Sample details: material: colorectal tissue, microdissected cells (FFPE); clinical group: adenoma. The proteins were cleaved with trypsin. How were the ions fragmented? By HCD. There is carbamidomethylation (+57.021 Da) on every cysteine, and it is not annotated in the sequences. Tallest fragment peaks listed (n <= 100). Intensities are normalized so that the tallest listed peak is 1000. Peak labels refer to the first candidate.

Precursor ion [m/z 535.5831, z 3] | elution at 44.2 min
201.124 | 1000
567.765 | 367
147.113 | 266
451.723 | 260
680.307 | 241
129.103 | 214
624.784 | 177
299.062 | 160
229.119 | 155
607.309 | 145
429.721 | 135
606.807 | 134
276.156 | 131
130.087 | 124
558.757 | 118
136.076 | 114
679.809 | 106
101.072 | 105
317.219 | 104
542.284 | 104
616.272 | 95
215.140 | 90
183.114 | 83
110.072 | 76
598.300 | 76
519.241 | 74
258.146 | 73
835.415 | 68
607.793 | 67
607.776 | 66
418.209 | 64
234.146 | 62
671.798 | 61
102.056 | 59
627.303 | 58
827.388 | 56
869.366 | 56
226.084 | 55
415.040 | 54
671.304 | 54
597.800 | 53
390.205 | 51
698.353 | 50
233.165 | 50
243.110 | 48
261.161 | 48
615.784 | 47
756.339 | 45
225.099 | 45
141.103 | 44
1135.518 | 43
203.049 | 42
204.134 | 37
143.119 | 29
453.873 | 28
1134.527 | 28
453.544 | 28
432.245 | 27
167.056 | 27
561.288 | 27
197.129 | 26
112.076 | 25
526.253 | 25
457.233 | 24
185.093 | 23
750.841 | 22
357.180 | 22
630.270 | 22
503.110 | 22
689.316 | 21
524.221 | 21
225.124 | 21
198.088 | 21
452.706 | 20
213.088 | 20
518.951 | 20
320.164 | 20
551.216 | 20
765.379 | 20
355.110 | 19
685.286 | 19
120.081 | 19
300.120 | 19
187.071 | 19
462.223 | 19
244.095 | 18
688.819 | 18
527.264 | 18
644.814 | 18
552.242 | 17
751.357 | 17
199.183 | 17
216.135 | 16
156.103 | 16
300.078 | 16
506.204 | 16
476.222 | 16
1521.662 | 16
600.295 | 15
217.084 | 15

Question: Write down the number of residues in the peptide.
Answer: It contains 14 residues.

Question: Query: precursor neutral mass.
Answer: 1603.727 Da, i.e. (m/z − 1.00728) × 3.

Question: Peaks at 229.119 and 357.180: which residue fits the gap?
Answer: A difference of 128.061 is observed; it matches glutamine (Q), residue mass 128.059.

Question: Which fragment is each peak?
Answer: y1 (147.113), y3 (317.219), y4 (432.245), y5 (561.288), y6 (698.353), y7 (835.415), y7(2+) (418.209), y9(2+) (519.241), y10 (1134.527), y10(2+) (567.765), y11(2+) (624.784), y12(2+) (688.819), b2 (229.119), b3 (357.180), y1-H2O (129.103), y1-NH3 (130.087), y10-H2O(2+) (558.757), y11-H2O(2+) (615.784), y11-NH3(2+) (616.272), y12-H2O(2+) (679.809), y12-NH3(2+) (680.307), a2 (201.124), int. PS (185.093), int. QN (243.110), int. PSD (300.120), Q immonium (101.072), E immonium (102.056), H immonium (110.072), y12(2+) isotope (689.316)

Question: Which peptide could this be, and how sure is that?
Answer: DLQNPSDHHEDGIK (99%)

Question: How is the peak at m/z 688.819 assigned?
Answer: For m/z 688.819, the assignment is y12(2+): the last 12 residues (QNPSDHHEDGIK), charge 2+.